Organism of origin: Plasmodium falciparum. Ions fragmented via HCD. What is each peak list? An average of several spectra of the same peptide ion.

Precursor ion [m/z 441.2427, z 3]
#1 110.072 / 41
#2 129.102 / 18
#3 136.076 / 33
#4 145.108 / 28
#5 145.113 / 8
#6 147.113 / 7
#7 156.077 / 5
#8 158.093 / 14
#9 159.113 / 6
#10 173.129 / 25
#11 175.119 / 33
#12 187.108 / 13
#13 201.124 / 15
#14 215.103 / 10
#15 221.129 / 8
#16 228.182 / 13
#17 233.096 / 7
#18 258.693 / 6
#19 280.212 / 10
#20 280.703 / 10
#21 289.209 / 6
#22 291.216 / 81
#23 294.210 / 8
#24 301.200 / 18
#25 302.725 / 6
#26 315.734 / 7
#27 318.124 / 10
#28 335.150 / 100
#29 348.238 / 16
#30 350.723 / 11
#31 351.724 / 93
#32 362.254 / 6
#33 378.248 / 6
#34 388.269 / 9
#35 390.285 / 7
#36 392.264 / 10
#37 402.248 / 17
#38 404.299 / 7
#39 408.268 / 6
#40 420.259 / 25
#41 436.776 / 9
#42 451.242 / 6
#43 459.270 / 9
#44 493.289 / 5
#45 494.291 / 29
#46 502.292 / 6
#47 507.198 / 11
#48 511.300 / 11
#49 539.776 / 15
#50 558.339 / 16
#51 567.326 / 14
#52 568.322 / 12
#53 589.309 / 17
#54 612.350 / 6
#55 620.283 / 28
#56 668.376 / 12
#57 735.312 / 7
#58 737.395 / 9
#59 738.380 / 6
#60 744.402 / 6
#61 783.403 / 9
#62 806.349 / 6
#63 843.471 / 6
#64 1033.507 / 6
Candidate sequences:
#1 [+144.1021]-VK[+144.1021]ADLGDC[+57.0215]R - 0.99
Explained intensity: 40%
Backbone bonds with an ion: 8 of 8
Protein match: Eukaryotic translation initiation factor 2 subunit 1 (eIF2alpha, Q8IBH7)
Taxon: Plasmodium falciparum
Order taken from the database: none
What each peak is:
mz,ion
145.108,cleaved tag
158.093,y1-NH3
175.119,y1
258.693,b2 2+
294.210,b3 2+
318.124,y2-NH3
335.150,y2
351.724,b4 2+
408.268,b5 2+
436.776,b6 2+
459.270,K[+144.1021]AD internal
494.291,b7 2+
507.198,y4
539.776,y8 2+
620.283,y5
735.312,y6
806.349,y7